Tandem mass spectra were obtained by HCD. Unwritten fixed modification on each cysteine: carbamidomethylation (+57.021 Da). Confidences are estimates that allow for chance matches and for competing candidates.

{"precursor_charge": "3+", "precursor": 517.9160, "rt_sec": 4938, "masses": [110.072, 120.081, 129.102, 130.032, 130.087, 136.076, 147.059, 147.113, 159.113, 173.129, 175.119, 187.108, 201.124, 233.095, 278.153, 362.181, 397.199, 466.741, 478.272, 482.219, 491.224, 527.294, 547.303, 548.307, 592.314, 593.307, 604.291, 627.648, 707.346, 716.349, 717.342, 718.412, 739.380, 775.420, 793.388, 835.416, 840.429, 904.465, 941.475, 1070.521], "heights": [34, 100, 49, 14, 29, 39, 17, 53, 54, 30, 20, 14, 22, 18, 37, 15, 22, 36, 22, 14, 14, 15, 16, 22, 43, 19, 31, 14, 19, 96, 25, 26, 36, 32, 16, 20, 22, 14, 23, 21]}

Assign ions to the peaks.
imm. H (110.072) | imm. F (120.081) | y1-18 (129.102) | y1-17 (130.087) | y1 (147.113) | y2 (278.153) | y4 (478.272) | y5 (592.314) | y10^2 (604.291) | y6 (739.380) | y7 (840.429) | y8 (941.475) | y9 (1070.521)

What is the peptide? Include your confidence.
* SSGIHETTFNSIMK (fairly confident)

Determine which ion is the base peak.
The peak at m/z 120.081 belongs to imm. F, i.e. the immonium ion of phenylalanine.

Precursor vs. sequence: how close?
Compared with the calculated m/z (517.9206), the error amounts to -8.8 ppm.